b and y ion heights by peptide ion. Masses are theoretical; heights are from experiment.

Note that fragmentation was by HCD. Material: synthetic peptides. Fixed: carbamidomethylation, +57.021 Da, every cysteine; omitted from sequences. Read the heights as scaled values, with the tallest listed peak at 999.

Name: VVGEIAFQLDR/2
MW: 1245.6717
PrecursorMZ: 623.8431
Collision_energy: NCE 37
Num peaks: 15
175.119 444 y1
199.144 355 b2
256.166 155 b3
290.146 56 y2
339.682 8 y5^2
385.208 80 b4
403.230 68 y3
498.292 4 b5
531.289 103 y4
678.357 303 y5
749.394 598 y6
862.478 365 y7
991.521 73 y8
1048.542 999 y9
1147.611 91 y10

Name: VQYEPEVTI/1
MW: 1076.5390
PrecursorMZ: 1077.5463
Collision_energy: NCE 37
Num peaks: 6
132.102 20 y1
228.134 999 b2
233.150 194 y2
391.198 215 b3
520.240 48 b4
558.313 104 y5

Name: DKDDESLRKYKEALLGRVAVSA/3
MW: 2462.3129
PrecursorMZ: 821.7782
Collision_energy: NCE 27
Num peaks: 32
177.087 677 y2
244.129 288 b2
276.155 103 y3
347.193 53 y4
359.156 249 b3
474.183 276 b4
544.273 73 b9^2
602.362 65 y6
603.226 77 b5
607.367 122 y12^2
625.804 232 b10^2
659.383 722 y7
689.852 690 b11^2
754.373 453 b12^2
772.468 788 y8
789.892 622 b13^2
830.996 99 y15^2
846.434 999 b14^2
885.552 426 y9
887.539 112 y16^2
902.976 782 b15^2
931.055 165 y17^2
956.589 471 y10
995.576 346 y18^2
1009.537 71 b17^2
1053.089 384 y19^2
1085.631 368 y11
1087.538 69 b9
1094.590 226 b19^2
1110.603 853 y20^2
1144.124 513 b20^2
1250.601 56 b10

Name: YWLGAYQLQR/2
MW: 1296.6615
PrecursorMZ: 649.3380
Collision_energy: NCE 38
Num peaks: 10
175.119 147 y1
303.178 42 y2
350.150 314 b2
416.262 53 y3
544.320 63 y4
707.383 183 y5
778.421 118 y6
835.442 927 y7
948.526 999 y8
1134.605 46 y9

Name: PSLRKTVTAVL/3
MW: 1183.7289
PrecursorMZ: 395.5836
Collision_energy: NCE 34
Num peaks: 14
132.102 999 y1
185.092 108 b2
231.170 63 y2
342.214 60 b6^2
391.748 105 b7^2
442.272 103 b8^2
454.277 68 b4
477.790 227 b9^2
527.324 18 b10^2
582.372 45 b5
683.420 90 b6
782.488 142 b7
883.536 33 b8
954.573 96 b9

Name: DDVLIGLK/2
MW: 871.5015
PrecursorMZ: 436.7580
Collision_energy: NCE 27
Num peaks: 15
147.113 134 y1
231.061 440 b2
260.197 64 y2
272.197 4 y5^2
317.218 414 y3
321.731 25 y6^2
330.130 285 b3
430.302 529 y4
443.214 69 b4
543.386 999 y5
556.298 5 b5
613.319 5 b6
642.455 639 y6
726.403 2 b7
757.482 59 y7

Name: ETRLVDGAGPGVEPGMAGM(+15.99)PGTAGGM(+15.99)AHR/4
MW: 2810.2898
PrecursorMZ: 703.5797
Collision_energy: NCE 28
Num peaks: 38
175.119 77 y1
312.178 30 y2
358.169 49 y7^2
387.199 33 b3
450.233 30 b9^2
485.730 206 y10^2
498.759 37 b10^2
510.892 157 y16^3
527.270 131 b11^2
559.247 16 y11^2
576.804 65 b12^2
587.272 35 y5
587.758 56 y12^2
599.351 55 b5
623.277 94 y13^2
638.287 39 y20^3
641.325 20 b13^2
644.293 173 y6
688.797 22 y14^2
714.378 202 b6
715.330 130 y7
717.308 91 y15^2
765.834 999 y16^2
771.400 94 b7
816.378 69 y8
830.355 77 y17^2
842.437 280 b8
873.400 48 y9
899.458 525 b9
956.927 34 y20^2
970.452 422 y10
985.438 16 y21^2
1053.532 308 b11
1117.488 26 y11
1152.601 90 b12
1174.509 33 y12
1245.546 18 y13
1281.643 213 b13

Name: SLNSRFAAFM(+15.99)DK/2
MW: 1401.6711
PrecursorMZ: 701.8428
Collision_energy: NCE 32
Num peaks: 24
147.113 779 y1
201.123 308 b2
262.140 999 y2
315.166 55 b3
388.706 20 b7^2
402.198 27 b4
409.175 420 y3
424.225 67 b8^2
497.759 20 b9^2
556.244 239 y4
558.299 245 b5
571.277 18 b10^2
601.785 127 y10^2
627.281 163 y5
658.327 57 y11^2
698.318 95 y6
705.368 111 b6
776.405 436 b7
845.386 83 y7
847.442 964 b8
994.510 914 b9
1141.546 226 b10
1202.562 102 y10
1256.573 220 b11

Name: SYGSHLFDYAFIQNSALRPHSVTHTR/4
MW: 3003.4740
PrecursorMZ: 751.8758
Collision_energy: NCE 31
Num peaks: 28
175.119 108 y1
207.116 42 y3^2
251.103 27 b2
514.273 40 y4
532.215 31 b5
535.733 41 b9^2
545.797 42 y9^2
571.251 48 b10^2
572.980 51 y15^3
602.339 73 y10^2
637.857 112 y11^2
681.373 321 y12^2
691.006 42 b18^3
700.374 72 y6
738.395 775 y13^2
765.357 34 b13^2
792.367 59 b7
802.424 999 y14^2
858.966 310 y15^2
907.394 140 b8
918.800 40 y24^3
932.500 157 y16^2
934.485 76 y8
1036.005 149 b18^2
1070.458 93 b9
1141.495 340 b10
1288.563 261 b11
1401.647 39 b12

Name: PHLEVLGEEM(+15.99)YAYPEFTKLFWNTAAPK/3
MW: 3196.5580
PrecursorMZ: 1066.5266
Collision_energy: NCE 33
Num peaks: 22
147.113 180 y1
235.119 999 b2
244.166 687 y2
315.203 145 y3
348.203 152 b3
477.246 285 b4
576.314 328 b5
601.330 111 y6
689.398 255 b6
746.420 80 b7
787.410 175 y7
825.438 91 y14^2
875.462 109 b8
934.478 180 y8
942.488 55 y16^2
1004.505 151 b9
1047.562 144 y9
1151.540 126 b10
1175.657 62 y10
1314.604 62 b11
1385.641 126 b12
1649.869 163 y14

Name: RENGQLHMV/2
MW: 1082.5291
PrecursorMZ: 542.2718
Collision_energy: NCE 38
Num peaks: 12
118.086 39 y1
229.111 22 b4^2
249.127 71 y2
293.141 25 b5^2
386.186 63 y3
400.194 29 b3
418.212 173 b7^2
457.215 55 b4
483.732 29 b8^2
585.274 460 b5
698.358 999 b6
835.417 140 b7